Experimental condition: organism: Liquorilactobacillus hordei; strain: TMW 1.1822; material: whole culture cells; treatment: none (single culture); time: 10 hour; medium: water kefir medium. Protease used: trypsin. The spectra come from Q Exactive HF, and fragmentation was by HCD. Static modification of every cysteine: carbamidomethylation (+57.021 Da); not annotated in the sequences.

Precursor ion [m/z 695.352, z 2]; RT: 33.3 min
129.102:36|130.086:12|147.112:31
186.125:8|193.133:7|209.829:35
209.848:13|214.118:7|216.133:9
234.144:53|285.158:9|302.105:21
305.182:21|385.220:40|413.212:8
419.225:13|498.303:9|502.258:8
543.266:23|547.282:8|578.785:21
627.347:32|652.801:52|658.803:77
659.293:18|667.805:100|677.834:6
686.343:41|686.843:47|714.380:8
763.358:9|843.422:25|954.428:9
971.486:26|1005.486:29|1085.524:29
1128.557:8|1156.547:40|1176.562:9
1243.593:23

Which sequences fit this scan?
RIDIESEQNASK
Probability correct: 99%
Other candidates: none

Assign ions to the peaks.
y2 234.14, parent-17^2 686.84, parent-18^2 686.34, b3 385.22, y1-18 129.10, b5 627.35, y1 147.11, y9 1005.49, b9 1085.52, b8 971.49, b7 843.42, b9^2 543.27, b11 1243.59, y3 305.18, b10^2 578.79, y4 419.23, y1-17 130.09, b4 498.30, y7 763.36, y2-18 216.13, y5 547.28, b7-18^2 413.21, b6 714.38

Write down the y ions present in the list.
y1, y2, y3, y4, y5, y7 and y9.

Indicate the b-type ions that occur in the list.
b3, b4, b5, b6, b7, b8, b9, b10 and b11.

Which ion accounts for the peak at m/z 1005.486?
Identity of m/z 1005.486: y9 - the last 9 residues (IESEQNASK), charge 1+.